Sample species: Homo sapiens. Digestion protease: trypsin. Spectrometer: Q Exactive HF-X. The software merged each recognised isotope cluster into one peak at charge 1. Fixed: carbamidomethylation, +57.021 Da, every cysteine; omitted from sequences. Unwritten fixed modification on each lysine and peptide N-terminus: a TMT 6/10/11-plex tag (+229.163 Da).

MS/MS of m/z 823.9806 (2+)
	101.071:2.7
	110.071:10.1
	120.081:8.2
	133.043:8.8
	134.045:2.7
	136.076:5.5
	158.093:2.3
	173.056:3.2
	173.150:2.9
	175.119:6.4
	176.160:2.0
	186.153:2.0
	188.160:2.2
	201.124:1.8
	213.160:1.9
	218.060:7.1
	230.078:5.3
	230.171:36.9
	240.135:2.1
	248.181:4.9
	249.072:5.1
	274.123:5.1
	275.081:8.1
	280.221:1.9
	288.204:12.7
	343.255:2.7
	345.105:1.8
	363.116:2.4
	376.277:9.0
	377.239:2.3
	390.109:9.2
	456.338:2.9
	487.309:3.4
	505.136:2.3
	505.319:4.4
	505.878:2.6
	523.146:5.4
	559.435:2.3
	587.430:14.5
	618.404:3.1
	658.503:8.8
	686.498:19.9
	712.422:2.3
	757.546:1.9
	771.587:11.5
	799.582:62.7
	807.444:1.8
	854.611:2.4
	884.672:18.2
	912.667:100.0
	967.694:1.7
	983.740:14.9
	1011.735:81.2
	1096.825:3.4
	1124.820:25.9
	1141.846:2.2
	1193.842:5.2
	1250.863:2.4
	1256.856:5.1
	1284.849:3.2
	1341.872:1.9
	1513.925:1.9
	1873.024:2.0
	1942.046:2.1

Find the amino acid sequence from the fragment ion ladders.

With a charge of 2+, the precursor at m/z 823.9806 amounts to 1645.947 Da as a neutral molecule.

y series from the C-terminal end, starting value H2O + H+ (19.018):
y1 134.045: +115.027 = D
y2 249.072: +115.027 = D
y(n) 363.116: +114.044 = maybe N, or G + G
y(n) 523.146: +160.030 = C(+57.02)
Step from the final y ion to the whole peptide (MH+): 1123.81 = a stretch that the mass alone does not identify

b ladder, starting at 1.007 for a proton, read from the N-terminus:
b1 587.430: +586.423 = K(+229.16) with the terminal +229.16
b2 686.498: +99.068 = V
b3 799.582: +113.084 = L/I
b4 912.667: +113.085 = L/I
b5 1011.735: +99.068 = V
b6 1124.820: +113.085 = L/I
b7 1284.849: +160.029 = C(+57.02)
b8 1341.872: +57.023 = G
b10 1513.925: +172.053 = a gap that may be D + G (this step gives no order)
Last b ion to MH+ minus water: 115.02 = D

The complement of y 249.072 lies 57.02 from b 1341.872: G

Assigned peptide KVLLVLCGGDD, theoretical mass 1645.948 Da. Telling L from I takes more than these masses.

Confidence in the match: confident, 99%
Fragment ions:
- immonium C(cam), 133.043
- y1, 134.045
- int(GD), 173.056
- int(VL), 213.160
- int(CG), 218.060
- int(GGD), 230.078
- cleaved tag, 230.171
- y2, 249.072
- int(LC), 274.123
- int(CGG), 275.081
- y4-H2O, 345.105
- y4, 363.116
- int(CGGD), 390.109
- y5-H2O, 505.136
- y5, 523.146
- a1, 559.435
- b1, 587.430
- a2, 658.503
- b2, 686.498
- a3, 771.587
- b3, 799.582
- a4, 884.672
- b4, 912.667
- a5, 983.740
- b5, 1011.735
- a6, 1096.825
- b6, 1124.820
- a7, 1256.856
- b7, 1284.849
- b8, 1341.872
- b10, 1513.925